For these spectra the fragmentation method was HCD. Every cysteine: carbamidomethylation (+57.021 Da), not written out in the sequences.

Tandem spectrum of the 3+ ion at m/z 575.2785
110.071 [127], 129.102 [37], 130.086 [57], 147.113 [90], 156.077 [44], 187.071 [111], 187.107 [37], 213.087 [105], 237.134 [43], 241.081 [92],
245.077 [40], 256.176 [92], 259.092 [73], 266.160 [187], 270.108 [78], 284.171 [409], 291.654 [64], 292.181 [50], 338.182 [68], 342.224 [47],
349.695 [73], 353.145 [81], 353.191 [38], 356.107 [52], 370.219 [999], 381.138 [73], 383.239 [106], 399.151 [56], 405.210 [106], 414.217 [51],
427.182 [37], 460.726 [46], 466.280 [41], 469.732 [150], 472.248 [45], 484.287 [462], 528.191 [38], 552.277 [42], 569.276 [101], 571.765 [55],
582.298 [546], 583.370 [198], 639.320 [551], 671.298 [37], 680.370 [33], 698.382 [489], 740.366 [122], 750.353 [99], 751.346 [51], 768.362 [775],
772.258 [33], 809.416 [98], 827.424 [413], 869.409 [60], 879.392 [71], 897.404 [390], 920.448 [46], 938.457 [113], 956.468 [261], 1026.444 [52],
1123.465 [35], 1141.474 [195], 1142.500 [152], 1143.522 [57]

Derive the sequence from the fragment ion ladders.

For precursor m/z 575.2785 and charge 3+: neutral mass 1722.814 Da.

The y ladder begins at 19.018 (water plus a proton) and is read from the C-terminus:
y1 147.113: +128.095 = K
y2 284.171: +137.058 = H
y3 383.239: +99.068 = V
y4 484.287: +101.048 = T
y6 698.382: +214.095 = possibly D + V (order not shown)
y7 827.424: +129.042 = E
y8 956.468: +129.044 = E
Going from the last y ion to the whole peptide (MH+): 767.35 = unidentified residues

b fragments, read from the N-terminus, starting with one proton (1.007):
b2 256.176: +255.169 = possibly R + V (order not shown)
b3 370.219: +114.043 = N
b5 582.298: +212.079 = possibly D + P (order not shown)
b6 639.320: +57.022 = G
b7 768.362: +129.042 = E
b8 897.404: +129.042 = E
b9 1026.444: +129.040 = E
b10 1141.474: +115.030 = D

Across the two ladders, b 1141.474 to the complement of y 484.287: 99.07 = V

That gives [255.169]N[212.079]GEEEDVTVHK; these steps do not settle the rest.

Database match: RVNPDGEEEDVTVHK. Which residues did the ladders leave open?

255.169 Da is RV, whose residues add up to 255.170.
212.079 Da is PD, whose residues add up to 212.080.
Its calculated mass is 1722.817 Da, and the precursor gives 1722.814.

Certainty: firm
Marked peaks:
m/z 370.219: b3
m/z 768.362: b7
m/z 639.320: b6
m/z 582.298: b5
m/z 698.382: y6
m/z 484.287: y4
m/z 827.424: y7
m/z 284.171: y2
m/z 897.404: b8
m/z 956.468: y8
m/z 1141.474: b10
m/z 266.160: y2-18
m/z 469.732: y8-18^2+
m/z 110.071: immonium H
m/z 740.366: a7
m/z 938.457: y8-18
m/z 187.071: GE internal
m/z 405.210: y7-18^2+
m/z 383.239: y3
m/z 213.087: PD internal
m/z 569.276: precursor-18^3+
m/z 750.353: b7-18
m/z 809.416: y7-18
m/z 256.176: b2
m/z 241.081: EE-18 internal
m/z 147.113: y1
m/z 270.108: PDG internal
m/z 349.695: y6^2+
m/z 259.092: EE internal
m/z 879.392: b8-18
m/z 338.182: TVH internal
m/z 291.654: b5^2+
m/z 869.409: a8
m/z 130.086: y1-17
m/z 399.151: PDGE internal
m/z 571.765: y10^2+
m/z 1026.444: b9
m/z 414.217: y7^2+
m/z 292.181: y5^2+
m/z 342.224: a3
m/z 237.134: VH internal
m/z 466.280: y4-18
m/z 245.077: ED internal
m/z 353.191: b3-17
m/z 528.191: PDGEE internal
m/z 129.102: y1-18
m/z 671.298: b12^2+
m/z 1123.465: b10-18
m/z 680.370: y6-18